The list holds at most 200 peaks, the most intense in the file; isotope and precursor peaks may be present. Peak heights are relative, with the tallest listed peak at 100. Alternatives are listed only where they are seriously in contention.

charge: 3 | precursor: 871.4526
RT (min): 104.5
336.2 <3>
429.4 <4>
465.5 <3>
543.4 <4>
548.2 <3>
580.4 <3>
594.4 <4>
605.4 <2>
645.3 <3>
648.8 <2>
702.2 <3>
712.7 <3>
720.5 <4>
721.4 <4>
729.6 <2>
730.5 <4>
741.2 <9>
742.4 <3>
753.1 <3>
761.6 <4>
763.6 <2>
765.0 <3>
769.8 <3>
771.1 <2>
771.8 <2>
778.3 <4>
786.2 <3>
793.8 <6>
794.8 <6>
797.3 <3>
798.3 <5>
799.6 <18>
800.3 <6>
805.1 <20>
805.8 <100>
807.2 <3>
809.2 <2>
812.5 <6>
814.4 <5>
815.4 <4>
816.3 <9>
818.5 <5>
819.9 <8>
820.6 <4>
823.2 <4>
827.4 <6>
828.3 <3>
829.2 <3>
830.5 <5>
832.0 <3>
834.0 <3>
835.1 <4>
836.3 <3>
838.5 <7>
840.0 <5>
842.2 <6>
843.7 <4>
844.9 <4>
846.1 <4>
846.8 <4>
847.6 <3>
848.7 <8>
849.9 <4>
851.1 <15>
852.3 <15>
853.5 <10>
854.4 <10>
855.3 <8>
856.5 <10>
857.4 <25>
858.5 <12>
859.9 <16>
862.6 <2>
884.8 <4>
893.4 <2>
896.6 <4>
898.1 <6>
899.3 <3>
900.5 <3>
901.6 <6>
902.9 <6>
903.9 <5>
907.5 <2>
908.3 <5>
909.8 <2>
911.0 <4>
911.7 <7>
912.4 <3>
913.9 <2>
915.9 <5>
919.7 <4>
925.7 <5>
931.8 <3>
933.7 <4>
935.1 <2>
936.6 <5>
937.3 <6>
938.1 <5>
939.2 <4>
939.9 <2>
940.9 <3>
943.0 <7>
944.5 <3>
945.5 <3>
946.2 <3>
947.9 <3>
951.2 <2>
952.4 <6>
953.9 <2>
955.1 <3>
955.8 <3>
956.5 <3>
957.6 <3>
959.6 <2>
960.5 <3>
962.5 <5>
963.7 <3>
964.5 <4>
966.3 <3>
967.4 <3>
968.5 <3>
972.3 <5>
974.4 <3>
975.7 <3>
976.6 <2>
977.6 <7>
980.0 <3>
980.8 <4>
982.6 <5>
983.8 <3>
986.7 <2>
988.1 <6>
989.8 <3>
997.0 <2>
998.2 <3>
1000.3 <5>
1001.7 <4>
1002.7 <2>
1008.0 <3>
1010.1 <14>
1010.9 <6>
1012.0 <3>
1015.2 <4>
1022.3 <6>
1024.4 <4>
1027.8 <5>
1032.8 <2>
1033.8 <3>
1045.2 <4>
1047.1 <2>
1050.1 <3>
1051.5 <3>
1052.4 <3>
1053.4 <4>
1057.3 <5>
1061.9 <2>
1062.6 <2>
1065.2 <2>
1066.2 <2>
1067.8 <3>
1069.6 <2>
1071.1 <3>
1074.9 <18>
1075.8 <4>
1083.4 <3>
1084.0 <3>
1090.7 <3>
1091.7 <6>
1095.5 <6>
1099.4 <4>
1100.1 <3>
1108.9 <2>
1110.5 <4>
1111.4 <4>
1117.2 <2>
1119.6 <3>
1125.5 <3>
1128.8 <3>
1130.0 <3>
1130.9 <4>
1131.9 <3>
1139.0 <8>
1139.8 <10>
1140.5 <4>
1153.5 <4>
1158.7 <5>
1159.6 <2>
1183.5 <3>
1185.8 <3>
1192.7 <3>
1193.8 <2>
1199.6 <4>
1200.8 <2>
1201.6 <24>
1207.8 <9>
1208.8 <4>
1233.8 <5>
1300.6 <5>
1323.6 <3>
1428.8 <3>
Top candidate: VVHEEFGIIEGLMTTVHATTATQK
How sure: near certain
Mods: none; Molecular formula: C115H186N30O37S; Mass error: +1.7 ppm; Bonds covered: 8 of 23; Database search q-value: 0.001; Protein: Glyceraldehyde-3-phosphate dehydrogenase (KIW84_010293, A0A9D5BDK3); Residues whose order the peaks leave open: G7-I8, I9-T15, H17-T19, T20-K24
Peak identities: 336.2 [b3], 548.2 [y5], 741.2 [b6], 742.4 [b6 iso1], 799.6 [y22-H2O+++], 805.8 [y22+++], 851.1 [y16++], 857.4 [y8], 858.5 [y8 iso1], 956.5 [y9], 1010.1 [y19++], 1074.9 [y20++ or b20-H2O++], 1207.8 [y22++]

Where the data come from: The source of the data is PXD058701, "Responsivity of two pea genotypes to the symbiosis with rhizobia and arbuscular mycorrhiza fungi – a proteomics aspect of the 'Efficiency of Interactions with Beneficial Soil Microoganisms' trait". Material from Lathyrus oleraceus was analysed. Recorded for this sample: strain: k-8274 (cv. Vendevil, highly responsive); material: root; treatment: Rhizobium leguminosarum bv. viciae RCAM 1026 + arbuscular mycorrhizal fungi; time: 4 weeks growth; medium: non-sterile soil. The digesting enzyme was trypsin. For these measurements the instrument was LTQ Orbitrap and fragmentation was done by CID. Fragment tolerance: 0.5 m/z.